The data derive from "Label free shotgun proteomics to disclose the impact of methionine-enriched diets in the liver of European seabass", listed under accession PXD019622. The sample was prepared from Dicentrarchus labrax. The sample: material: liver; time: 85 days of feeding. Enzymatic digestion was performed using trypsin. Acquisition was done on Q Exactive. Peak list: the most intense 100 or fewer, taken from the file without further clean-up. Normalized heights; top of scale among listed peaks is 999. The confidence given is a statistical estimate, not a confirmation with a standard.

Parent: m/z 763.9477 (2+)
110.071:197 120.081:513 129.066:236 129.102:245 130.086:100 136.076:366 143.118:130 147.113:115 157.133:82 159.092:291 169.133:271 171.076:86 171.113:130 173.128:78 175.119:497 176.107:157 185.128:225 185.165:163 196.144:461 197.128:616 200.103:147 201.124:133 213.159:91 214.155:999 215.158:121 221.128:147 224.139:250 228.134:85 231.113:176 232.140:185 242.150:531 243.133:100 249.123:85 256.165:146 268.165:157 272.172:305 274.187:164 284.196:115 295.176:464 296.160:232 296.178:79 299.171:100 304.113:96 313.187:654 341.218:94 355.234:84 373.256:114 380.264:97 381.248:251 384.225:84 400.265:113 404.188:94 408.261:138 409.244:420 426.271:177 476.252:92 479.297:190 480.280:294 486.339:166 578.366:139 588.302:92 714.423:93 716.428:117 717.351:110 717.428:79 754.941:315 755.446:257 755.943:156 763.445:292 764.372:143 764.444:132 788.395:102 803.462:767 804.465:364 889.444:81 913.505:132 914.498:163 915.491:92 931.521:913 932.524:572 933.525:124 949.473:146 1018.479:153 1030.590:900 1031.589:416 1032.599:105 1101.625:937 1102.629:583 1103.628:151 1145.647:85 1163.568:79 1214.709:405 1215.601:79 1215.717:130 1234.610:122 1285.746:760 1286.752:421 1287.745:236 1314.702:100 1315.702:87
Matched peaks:
internal AV-CO 143.118
internal IA-CO 157.133
internal AV 171.113
y1+ 175.119
internal IA 185.128
internal LV-CO 185.165
internal LV 213.159
a2+ 214.155
a2+ 13C 215.158
b2-H2O+ 224.139
internal VQ 228.134
b2+ 242.150
internal EL 243.133
internal ALA 256.165
y2+ 274.187
internal LAV 284.196
b3-H2O+ 295.176
b3-NH3+ 296.160
b3-H2O+ 13C 296.178
internal AVQ 299.171
b3+ 313.187
internal ALAV 355.234
y3+ 373.256
b4-H2O+ 408.261
b4-NH3+ 409.244
b4+ 426.271
b5-H2O+ 479.297
b5-NH3+ 480.280
y4+ 486.339
b6-H2O+ 578.366
y6+ 716.428
y6+ 13C 717.428
parent-H2O++ 754.941
parent-H2O++ 13C 755.446
parent-H2O++ 13C2 755.943
y7+ 803.462
y7+ 13C 804.465
y8-H2O+ 913.505
y8-NH3+ 914.498
y8+ 931.521
y8+ 13C 932.524
y8+ 13C2 933.525
y9+ 1030.590
y9+ 13C 1031.589
y9+ 13C2 1032.599
y10+ 1101.625
y10+ 13C 1102.629
y10+ 13C2 1103.628
y11+ 1214.709
y11+ 13C 1215.717
y12+ 1285.746
y12+ 13C 1286.752
y12+ 13C2 1287.745
Ranking:
1) QIALAVQSTELVVR (confidence 99%)
Formula: C67H119N19O21 | Intensity explained: 67% | Bonds covered: 11 of 13 | Protein: Multifunctional protein CAD (cad, A0A8C4HKD8) | Order taken from the database: Q1-I2, T9-E10